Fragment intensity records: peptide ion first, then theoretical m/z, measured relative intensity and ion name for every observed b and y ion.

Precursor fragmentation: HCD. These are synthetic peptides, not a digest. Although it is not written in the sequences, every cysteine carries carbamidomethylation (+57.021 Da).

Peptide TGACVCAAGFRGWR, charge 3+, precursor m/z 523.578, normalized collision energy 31
159.0764	49	b2
175.1190	14	y1
230.1135	17	b3
389.7090	4	y6++
390.1442	6	b4
418.2197	3	y3
425.2275	8	y7++
460.7461	14	y8++
540.7614	86	y9++
590.2957	83	y10++
670.3110	100	y11++
705.8295	54	y12++
734.3403	44	y13++

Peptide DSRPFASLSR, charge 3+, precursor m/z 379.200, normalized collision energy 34
175.1190	49	y1
180.0873	2	b3++
188.1212	2	y3++
203.0663	4	b2
228.6137	1	b4++
231.6372	2	y4++
262.1510	79	y2
302.1479	1	b5++
337.6665	2	b6++
359.1674	51	b3
375.2350	49	y3
381.1825	1	b7++
389.2163	2	y7++
456.2201	11	b4
462.2671	100	y4
467.2669	10	y8++
510.7829	10	y9++
533.3042	27	y5
603.2885	40	b5
674.3256	12	b6
680.3726	4	y6
761.3577	4	b7
777.4254	3	y7

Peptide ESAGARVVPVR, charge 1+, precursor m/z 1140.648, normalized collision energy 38
175.1190	83	y1
371.2401	48	y3
416.1776	39	b5
470.3085	21	y4
569.3770	30	y5
572.2787	100	b6
671.3471	36	b7
770.4155	44	b8
966.5367	83	b10

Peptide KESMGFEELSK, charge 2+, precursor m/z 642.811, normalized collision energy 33
147.1128	36	y1
234.1448	72	y2
258.1448	22	b2
345.1768	8	b3
347.2289	31	y3
469.6998	2	b8++
476.2173	4	b4
476.2715	22	y4
533.2388	4	b5
605.3141	16	y5
680.3073	10	b6
752.3825	11	y6
809.4039	49	y7
938.3924	28	b8
940.4445	24	y8
1027.4764	100	y9
1051.4764	16	b9
1138.5085	24	b10
1156.5190	64	y10

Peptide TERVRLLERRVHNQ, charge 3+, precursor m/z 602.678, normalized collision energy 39
147.0764	100	y1
231.0975	15	b2
261.1194	12	y2
321.6877	16	b5++
387.1987	7	b3
398.1783	12	y3
405.2281	16	y6++
499.2931	10	b8++
582.8334	10	y9++
660.8840	8	y10++
710.4182	7	y11++

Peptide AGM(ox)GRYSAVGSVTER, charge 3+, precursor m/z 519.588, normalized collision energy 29
129.0659	2	b2
175.1190	5	y1
252.6425	2	y4++
276.1013	1	b3
296.1585	1	y5++
304.1616	2	y2
324.6692	2	y6++
326.6472	1	b6++
370.1632	5	b7++
374.2034	2	y7++
405.2092	24	y3
405.6818	11	b8++
409.7220	1	y8++
455.2160	2	b9++
483.7267	2	b10++
489.2238	2	b5
504.2776	13	y4
527.2427	1	b11++
591.3097	21	y5
612.8202	1	y11++
627.3008	1	b13++
641.3309	16	y12++
648.3311	100	y6
652.2872	2	b6
714.8486	8	y13++
739.3192	8	b7
743.3594	8	y14++
747.3995	14	y7
810.3563	48	b8
818.4366	3	y8
905.4687	1	y9
909.4247	7	b9
966.4462	3	b10
1053.4781	2	b11
1068.5320	1	y10

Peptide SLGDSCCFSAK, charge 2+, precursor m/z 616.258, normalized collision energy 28
147.1128	3	y1
201.1234	30	b2
218.1499	3	y2
258.1448	5	b3
305.1819	7	y3
373.1718	4	b4
386.6595	1	y6++
430.1755	5	y7++
452.2504	4	y4
460.2038	1	b5
487.6890	1	y8++
516.1997	5	y9++
572.7417	7	y10++
612.2810	7	y5
620.2344	1	b6
772.3116	9	y6
780.2651	1	b7
859.3437	21	y7
974.3706	11	y8
1031.3921	100	y9
1144.4762	1	y10

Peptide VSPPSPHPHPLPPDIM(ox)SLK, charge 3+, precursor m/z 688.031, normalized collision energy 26
147.1128	1	y1
187.1077	25	b2
361.6913	11	y6++
458.7440	100	y8++
563.8124	17	y10++
573.8063	3	b11++
607.3484	9	y5
680.8683	11	y12++
797.9241	8	y14++
819.4280	8	y7
841.4402	7	y15++
889.9666	69	y16++
916.4808	60	y8
936.4686	3	b9
938.4929	75	y17++
982.0089	10	y18++
1126.6177	11	y10
1146.6055	3	b11

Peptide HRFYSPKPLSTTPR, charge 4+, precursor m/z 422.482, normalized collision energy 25
136.5895	4	y2++
147.5873	4	b2++
175.1190	14	y1
187.1133	2	y3++
221.1215	2	b3++
237.6372	2	y4++
272.1717	64	y2
281.1532	1	y5++
294.1673	4	b2
302.6532	5	b4++
306.1645	2	b7+++
338.5154	25	b8+++
346.1692	24	b5++
373.2194	27	y3
376.2101	53	b9+++
386.2216	16	y7++
394.6956	7	b6++
405.2207	13	b10+++
438.9033	5	b11+++
441.2357	1	b3
450.2691	2	y8++
458.7430	41	b7++
474.2671	58	y4
498.7955	6	y9++
507.2694	7	b8++
517.2877	6	y13+++
542.3115	3	y10++
561.2991	100	y5
563.8115	11	b9++
604.2991	8	b4
607.3275	10	b10++
657.8513	10	b11++
674.3832	10	y6
691.3311	17	b5
697.3774	3	y12++
708.3751	2	b12++
771.4359	14	y7
916.4788	2	b7